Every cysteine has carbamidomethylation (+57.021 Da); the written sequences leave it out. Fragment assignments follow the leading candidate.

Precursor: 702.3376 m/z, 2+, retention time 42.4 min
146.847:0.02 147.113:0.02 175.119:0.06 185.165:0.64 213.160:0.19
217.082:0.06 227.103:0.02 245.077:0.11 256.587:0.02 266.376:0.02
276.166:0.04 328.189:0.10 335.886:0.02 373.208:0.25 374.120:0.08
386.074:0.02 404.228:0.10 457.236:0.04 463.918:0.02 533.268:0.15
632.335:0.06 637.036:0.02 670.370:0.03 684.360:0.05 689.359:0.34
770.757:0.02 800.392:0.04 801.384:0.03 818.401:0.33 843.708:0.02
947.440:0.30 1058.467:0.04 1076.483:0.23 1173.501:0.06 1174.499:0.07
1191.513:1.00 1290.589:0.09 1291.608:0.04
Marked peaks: 175.119: y1 +R; 276.166: y2 +T; 404.228: y3 +Q; 533.268: y4 +E; 632.335: y5 +V; 689.359: y6 +G; 818.401: y7 +E; 947.440: y8 +E; 1076.483: y9 +E; 1191.513: y10 +D; 1290.589: y11 +V; 213.160: b2 +LV; 328.189: b3 +D; 457.236: b4 +E; 800.392: y7-H2O; 801.384: y7-NH3; 1058.467: y9-H2O; 1173.501: y10-H2O; 1174.499: y10-NH3; 185.165: a2; 217.082: int. DE-CO; 245.077: int. DE; 374.120: int. DEE
First choice: LVDEEEGVEQTR - high
Calculated monoisotopic mass: 1402.6576 Da
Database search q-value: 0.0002
Protein's organism: Ramazzottius varieornatus
Neutral mass: 1402.661 Da

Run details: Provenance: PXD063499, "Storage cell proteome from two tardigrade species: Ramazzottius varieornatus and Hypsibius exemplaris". Species in the dataset: Ramazzottius varieornatus and Hypsibius exemplaris. Storage cells from 100 starved adults per replicate isolated in HBSS, filtered (35 µm), processed with iST kit (lysis, trypsin digestion); nanoLC C18 120 min gradient, Orbitrap Exploris 480 with FAIMS (CV -45/-60), DDA HCD. Recorded for this sample: material: storage cells; treatment: starved 48 h. Enzyme used for proteolysis: trypsin. MS2 spectra: HCD, acquired on Orbitrap Exploris 480.